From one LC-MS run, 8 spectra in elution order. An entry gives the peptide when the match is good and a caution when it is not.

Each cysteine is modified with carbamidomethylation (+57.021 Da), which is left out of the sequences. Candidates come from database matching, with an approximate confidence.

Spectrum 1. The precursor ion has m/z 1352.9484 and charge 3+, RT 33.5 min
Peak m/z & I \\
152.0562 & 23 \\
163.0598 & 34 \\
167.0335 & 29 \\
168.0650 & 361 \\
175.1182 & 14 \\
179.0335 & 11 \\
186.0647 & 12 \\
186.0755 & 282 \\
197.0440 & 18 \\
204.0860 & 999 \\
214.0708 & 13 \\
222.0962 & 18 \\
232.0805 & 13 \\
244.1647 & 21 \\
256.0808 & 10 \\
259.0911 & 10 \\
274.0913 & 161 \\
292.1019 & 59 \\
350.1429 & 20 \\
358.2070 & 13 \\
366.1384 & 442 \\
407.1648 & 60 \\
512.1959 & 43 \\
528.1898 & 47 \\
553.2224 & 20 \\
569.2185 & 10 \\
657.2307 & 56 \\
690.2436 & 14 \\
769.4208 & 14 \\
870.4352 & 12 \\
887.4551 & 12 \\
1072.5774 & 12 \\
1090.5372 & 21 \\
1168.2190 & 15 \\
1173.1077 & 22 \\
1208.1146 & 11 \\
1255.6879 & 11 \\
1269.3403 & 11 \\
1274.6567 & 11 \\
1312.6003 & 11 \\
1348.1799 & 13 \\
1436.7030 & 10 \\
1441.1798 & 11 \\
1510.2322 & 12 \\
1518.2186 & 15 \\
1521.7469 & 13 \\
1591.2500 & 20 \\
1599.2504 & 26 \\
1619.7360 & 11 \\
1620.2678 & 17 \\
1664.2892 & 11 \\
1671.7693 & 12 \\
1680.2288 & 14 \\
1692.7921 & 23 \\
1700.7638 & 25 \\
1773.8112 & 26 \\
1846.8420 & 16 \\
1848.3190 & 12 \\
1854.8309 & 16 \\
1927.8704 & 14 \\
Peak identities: nothing assigned
First choice: no reliable match

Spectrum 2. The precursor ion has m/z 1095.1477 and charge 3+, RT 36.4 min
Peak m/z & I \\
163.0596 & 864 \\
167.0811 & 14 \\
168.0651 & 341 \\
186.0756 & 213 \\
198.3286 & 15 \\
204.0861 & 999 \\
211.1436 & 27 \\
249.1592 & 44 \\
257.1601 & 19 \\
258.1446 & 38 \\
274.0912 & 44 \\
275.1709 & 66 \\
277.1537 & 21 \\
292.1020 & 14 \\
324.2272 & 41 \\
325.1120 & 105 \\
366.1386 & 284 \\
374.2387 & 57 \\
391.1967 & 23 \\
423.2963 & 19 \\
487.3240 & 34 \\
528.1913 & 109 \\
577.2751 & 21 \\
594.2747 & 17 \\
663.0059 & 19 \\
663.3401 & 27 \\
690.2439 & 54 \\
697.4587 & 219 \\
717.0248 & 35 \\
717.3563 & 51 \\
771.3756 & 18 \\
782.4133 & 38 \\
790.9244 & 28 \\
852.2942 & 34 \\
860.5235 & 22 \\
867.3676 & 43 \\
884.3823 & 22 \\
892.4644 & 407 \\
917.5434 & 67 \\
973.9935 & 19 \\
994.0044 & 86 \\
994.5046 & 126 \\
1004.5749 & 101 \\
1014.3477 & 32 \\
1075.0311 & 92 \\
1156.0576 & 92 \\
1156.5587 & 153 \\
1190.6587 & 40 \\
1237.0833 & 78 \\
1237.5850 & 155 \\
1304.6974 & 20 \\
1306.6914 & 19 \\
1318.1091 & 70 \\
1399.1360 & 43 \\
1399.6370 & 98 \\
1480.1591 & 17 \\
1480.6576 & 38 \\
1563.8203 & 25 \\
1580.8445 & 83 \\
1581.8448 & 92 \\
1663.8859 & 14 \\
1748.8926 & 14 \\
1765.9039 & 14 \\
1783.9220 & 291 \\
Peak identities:
y2 +QK: 275.1709
y3 +V: 374.2387
y4 +L: 487.3240
y6 +PL: 697.4587
y7 +Y: 860.5235
y8 +G: 917.5434
y9 +S: 1004.5749
y10 +W: 1190.6587
y11 +N: 1304.6974
b2 +IY: 277.1537
b3 +N: 391.1967
b4 +W: 577.2751
b11: 1306.6914
y2-18: 257.1601
y2-17: 258.1446
b7-17: 867.3676
a2: 249.1592
ox HexNAc-2H2O: 168.0651
ox HexNAc-H2O: 186.0756
ox HexNAc: 204.0861
ox HexHexNAc: 366.1386
ox Hex2HexNAc: 528.1913
Y2(3+): 663.0059
Y3(3+): 717.0248
Y0(2+): 790.9244
Y1(2+): 892.4644
Y2(2+): 994.0044
Y3(2+): 1075.0311
Y4(2+): 1156.0576
Y5(2+): 1237.0833
Y0: 1580.8445
Y1: 1783.9220
int PL: 211.1436
int PLL: 324.2272
int PLLV: 423.2963
Y2(3+) iso1: 663.3401
Y3(3+) iso1: 717.3563
Y2(2+) iso1: 994.5046
Y4(2+) iso1: 1156.5587
Y5(2+) iso1: 1237.5850
Y0 iso1: 1581.8448
First choice: IYNWSGYPLLVQK carrying about 1703 Da of N-glycan of unsettled composition, 90%

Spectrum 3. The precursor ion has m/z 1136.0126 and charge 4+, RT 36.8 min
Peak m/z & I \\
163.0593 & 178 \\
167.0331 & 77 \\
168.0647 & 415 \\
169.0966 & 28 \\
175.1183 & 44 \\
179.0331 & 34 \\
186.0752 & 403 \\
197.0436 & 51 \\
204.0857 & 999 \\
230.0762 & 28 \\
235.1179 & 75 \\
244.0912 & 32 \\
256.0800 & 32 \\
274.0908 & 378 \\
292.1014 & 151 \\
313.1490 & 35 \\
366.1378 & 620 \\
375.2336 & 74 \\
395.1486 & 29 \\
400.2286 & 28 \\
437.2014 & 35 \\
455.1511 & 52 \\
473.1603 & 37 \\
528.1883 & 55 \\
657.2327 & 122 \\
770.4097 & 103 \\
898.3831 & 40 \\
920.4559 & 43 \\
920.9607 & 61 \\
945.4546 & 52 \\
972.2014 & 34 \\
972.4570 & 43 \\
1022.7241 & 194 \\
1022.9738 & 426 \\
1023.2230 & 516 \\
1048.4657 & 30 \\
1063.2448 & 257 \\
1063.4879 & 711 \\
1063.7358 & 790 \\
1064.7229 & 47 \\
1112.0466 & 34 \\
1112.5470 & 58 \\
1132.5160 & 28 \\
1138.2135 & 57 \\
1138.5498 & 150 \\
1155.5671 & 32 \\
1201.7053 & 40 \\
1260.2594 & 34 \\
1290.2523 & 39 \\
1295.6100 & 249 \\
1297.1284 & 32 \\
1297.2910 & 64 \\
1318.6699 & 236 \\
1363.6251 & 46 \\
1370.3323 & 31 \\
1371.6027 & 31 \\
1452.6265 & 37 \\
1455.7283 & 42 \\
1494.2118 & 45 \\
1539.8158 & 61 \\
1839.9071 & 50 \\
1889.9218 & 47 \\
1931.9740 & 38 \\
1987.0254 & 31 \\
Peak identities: nothing assigned
First choice: none found

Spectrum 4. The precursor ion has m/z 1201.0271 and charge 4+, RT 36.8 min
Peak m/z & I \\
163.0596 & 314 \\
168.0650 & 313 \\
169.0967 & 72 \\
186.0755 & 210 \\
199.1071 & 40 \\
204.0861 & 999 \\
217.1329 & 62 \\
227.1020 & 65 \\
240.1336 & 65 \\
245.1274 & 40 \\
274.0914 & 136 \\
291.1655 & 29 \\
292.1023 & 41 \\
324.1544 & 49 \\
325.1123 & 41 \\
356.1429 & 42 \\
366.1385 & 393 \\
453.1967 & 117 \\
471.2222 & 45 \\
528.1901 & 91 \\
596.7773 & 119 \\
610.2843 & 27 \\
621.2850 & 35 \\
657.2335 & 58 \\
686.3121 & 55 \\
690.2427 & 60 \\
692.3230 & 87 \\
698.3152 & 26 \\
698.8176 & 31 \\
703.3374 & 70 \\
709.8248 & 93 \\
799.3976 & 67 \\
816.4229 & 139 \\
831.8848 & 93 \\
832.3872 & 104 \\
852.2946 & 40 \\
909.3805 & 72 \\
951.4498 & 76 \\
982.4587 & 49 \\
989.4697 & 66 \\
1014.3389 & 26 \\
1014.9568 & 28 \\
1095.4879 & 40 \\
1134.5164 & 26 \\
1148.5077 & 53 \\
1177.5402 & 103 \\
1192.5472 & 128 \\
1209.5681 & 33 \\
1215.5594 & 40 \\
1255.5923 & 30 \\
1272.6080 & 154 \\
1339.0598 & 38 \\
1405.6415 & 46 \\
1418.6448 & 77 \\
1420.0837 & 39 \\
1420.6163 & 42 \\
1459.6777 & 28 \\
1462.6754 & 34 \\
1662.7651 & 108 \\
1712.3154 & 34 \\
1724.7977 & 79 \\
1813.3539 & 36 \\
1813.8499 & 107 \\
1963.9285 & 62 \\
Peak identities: nothing assigned
First choice: none found

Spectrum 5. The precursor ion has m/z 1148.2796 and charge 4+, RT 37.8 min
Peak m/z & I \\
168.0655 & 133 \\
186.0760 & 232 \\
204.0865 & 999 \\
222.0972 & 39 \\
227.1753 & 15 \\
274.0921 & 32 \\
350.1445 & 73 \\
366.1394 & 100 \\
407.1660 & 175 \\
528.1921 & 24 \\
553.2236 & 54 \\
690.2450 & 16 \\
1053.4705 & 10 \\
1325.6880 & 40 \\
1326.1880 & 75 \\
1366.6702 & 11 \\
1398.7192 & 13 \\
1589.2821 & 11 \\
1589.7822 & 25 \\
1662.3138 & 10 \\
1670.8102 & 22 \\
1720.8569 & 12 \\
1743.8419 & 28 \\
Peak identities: nothing assigned
First choice: none found

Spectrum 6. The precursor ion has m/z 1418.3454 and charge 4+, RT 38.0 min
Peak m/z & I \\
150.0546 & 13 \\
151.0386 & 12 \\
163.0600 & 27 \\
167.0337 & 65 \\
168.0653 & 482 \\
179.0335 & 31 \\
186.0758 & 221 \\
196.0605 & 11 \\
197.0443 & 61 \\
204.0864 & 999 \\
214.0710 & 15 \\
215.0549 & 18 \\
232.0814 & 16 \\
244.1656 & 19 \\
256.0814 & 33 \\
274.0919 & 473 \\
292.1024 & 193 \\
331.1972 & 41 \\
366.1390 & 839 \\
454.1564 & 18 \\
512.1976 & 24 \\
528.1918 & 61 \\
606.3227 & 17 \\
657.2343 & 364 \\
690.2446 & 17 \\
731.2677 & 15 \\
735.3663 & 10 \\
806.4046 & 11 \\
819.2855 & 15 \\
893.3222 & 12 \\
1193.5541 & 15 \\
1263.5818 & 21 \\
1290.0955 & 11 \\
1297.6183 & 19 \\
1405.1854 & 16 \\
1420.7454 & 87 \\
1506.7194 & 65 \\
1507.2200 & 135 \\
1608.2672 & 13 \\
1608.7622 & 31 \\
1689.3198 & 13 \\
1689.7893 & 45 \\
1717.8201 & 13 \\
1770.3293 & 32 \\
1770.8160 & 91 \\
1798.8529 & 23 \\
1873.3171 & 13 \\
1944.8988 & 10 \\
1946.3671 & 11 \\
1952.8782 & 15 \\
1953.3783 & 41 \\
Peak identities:
y2 +PK: 244.1656
y3 +S: 331.1972
y5 +FQ: 606.3227
y6 +E: 735.3663
y7 +A: 806.4046
y11: 1263.5818
ox HexNAc-2H2O: 168.0653
ox HexNAc-H2O: 186.0758
ox HexNAc: 204.0864
ox NeuAc-H2O: 274.0919
ox NeuAc: 292.1024
ox HexHexNAc: 366.1390
ox Hex2HexNAc: 528.1918
ox HexHexNAcNeuAc: 657.2343
Y0(2+): 1405.1854
Y1(2+): 1506.7194
Y2(2+): 1608.2672
Y1(2+) iso1: 1507.2200
Y2(2+) iso1: 1608.7622
First choice: LPTQNITFQTESSVAEQEAEFQSPK plus an N-glycan near 2861 Da; its composition is open, 90%

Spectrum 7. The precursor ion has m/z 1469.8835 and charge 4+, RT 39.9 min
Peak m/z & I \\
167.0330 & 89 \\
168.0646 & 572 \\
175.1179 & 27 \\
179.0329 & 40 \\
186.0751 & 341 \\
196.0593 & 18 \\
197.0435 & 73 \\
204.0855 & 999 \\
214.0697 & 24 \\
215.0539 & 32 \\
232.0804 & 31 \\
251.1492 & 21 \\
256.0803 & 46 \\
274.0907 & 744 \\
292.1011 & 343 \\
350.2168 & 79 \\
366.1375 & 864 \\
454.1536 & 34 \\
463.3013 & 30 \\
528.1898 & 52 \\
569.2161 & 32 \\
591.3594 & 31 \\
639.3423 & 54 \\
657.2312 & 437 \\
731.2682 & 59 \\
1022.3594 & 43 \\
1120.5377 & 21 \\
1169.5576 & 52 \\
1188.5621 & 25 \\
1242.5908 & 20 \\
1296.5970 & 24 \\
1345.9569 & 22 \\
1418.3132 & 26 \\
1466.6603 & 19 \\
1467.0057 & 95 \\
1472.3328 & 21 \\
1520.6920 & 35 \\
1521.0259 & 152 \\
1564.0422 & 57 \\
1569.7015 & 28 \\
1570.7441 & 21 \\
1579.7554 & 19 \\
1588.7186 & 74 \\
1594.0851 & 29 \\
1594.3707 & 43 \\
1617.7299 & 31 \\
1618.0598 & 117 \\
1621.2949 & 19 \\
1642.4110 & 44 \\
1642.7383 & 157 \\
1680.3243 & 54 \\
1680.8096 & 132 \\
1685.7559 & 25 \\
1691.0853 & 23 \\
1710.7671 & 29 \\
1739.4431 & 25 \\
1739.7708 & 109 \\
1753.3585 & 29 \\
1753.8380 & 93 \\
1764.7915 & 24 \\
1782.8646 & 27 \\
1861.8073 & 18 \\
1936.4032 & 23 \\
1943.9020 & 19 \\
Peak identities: nothing assigned
First choice: unidentified

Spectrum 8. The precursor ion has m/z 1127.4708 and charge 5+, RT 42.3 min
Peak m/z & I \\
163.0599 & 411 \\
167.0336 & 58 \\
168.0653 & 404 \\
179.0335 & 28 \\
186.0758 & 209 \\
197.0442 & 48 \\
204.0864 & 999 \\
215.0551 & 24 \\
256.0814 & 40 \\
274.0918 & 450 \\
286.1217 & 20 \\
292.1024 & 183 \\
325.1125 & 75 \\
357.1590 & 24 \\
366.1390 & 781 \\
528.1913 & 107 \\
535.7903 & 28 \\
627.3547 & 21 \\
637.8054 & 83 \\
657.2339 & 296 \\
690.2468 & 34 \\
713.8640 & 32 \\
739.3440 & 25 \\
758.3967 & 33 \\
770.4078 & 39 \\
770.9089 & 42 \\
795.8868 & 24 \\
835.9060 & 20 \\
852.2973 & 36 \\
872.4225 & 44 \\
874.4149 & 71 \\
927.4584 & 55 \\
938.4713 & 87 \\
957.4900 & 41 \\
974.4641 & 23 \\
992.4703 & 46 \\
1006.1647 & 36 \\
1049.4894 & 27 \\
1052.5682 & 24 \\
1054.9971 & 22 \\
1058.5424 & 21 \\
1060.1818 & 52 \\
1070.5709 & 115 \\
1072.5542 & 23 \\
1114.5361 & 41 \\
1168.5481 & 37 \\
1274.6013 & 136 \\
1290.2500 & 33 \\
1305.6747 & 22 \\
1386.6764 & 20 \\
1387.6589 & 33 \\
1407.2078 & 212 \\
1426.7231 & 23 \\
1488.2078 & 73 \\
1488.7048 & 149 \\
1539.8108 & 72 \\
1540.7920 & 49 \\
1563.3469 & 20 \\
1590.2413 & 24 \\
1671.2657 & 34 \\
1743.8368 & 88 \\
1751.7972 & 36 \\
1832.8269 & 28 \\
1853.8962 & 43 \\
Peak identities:
y9: 974.4641
b6: 627.3547
b7 +M: 758.3967
b9 +QA: 957.4900
b10 +L: 1070.5709
b14: 1426.7231
b15 +L: 1539.8108
b3-18: 286.1217
b10-18: 1052.5682
ox HexNAc-2H2O: 168.0653
ox HexNAc-H2O: 186.0758
ox HexNAc: 204.0864
ox NeuAc-H2O: 274.0918
ox NeuAc: 292.1024
ox HexHexNAc: 366.1390
ox Hex2HexNAc: 528.1913
ox HexHexNAcNeuAc: 657.2339
Y4(4+): 835.9060
Y1(3+): 938.4713
Y2(3+): 1006.1647
Y3(3+): 1060.1818
Y0(2+): 1305.6747
Y1(2+): 1407.2078
int PMQ: 357.1590
First choice: MATPLLMQALPMGALPQGPMQNATK, glycosylated (about 3023 Da of glycan, composition uncertain), 90%

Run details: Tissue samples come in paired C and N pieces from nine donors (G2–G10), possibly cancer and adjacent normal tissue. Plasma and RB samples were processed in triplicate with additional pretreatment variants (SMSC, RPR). The protease used was trypsin. For these spectra the fragmentation method was HCD.